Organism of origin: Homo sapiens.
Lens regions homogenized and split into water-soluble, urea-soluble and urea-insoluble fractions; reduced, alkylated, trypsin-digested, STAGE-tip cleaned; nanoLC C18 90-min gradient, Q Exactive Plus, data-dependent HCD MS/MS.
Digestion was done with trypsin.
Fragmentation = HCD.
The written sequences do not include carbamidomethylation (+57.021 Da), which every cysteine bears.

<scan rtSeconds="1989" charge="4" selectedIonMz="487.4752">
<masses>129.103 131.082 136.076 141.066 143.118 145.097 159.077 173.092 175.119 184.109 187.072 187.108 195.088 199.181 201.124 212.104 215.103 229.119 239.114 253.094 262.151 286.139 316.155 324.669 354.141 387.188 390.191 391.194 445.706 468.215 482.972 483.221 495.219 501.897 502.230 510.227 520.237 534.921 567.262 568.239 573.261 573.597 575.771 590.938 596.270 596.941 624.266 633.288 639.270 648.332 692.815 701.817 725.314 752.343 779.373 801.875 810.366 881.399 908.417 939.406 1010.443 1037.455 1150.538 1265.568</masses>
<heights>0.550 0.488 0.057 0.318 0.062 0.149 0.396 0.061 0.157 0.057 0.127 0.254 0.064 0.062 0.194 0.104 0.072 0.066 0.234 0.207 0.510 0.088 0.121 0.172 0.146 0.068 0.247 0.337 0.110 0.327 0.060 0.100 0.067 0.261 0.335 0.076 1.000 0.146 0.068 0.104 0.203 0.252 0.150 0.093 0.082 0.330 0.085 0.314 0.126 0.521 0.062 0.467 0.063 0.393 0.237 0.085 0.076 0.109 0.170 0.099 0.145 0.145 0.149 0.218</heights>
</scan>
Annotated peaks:
| m/z | ion |
|---|---|
| 175.119 | y1 |
| 262.151 | y2 |
| 391.194 | y3 |
| 520.237 | y4 |
| 648.332 | y5 |
| 324.669 | y5(2+) |
| 779.373 | y6 |
| 390.191 | y6(2+) |
| 908.417 | y7 |
| 1037.455 | y8 |
| 1150.538 | y9 |
| 575.771 | y9(2+) |
| 1265.568 | y10 |
| 633.288 | y10(2+) |
| 701.817 | y11(2+) |
| 468.215 | y11(3+) |
| 752.343 | y12(2+) |
| 501.897 | y12(3+) |
| 801.875 | y13(2+) |
| 534.921 | y13(3+) |
| 573.261 | y14(3+) |
| 596.941 | y15(3+) |
| 159.077 | b2 |
| 502.230 | y4-H2O |
| 316.155 | y5-NH3(2+) |
| 445.706 | y7-H2O(2+) |
| 510.227 | y8-H2O(2+) |
| 567.262 | y9-NH3(2+) |
| 692.815 | y11-H2O(2+) |
| 141.066 | b2-H2O |
| 212.104 | b3-H2O |
| 131.082 | a2 |
| 482.972 | p-H2O(4+) |
| 483.221 | p-NH3(4+) |
| 145.097 | int(TA-CO) |
| 173.092 | int(TA) |
| 187.072 | int(AD) |
| 187.108 | int(DV-CO) |
| 201.124 | int(VT) |
| 215.103 | int(DV) |
| 229.119 | int(DL) |
| 239.114 | int(TH) |
| 253.094 | int(HD) |
| 286.139 | int(ADV) |
| 354.141 | int(THD) |
| 387.188 | int(KEE) |
| 495.219 | int(HDLQ(deam)) |
| 573.597 | y14(3+) iso1 |
Assignment: GTADVTHDLQ(deam)EMKEESR
P(correct): 99%
PTMs: deamidation on Q10
Calculated mass: 1945.8687 Da
Precursor error: +1.5 ppm
Share of listed intensity explained: 85%
Bond coverage: 15 of 16
From protein: Solute carrier family 2, facilitated glucose transporter member 1 (SLC2A1, P11166)
Location: 233-249
Measured neutral mass: 1945.872 Da
Order not shown by the fragments: G1-T2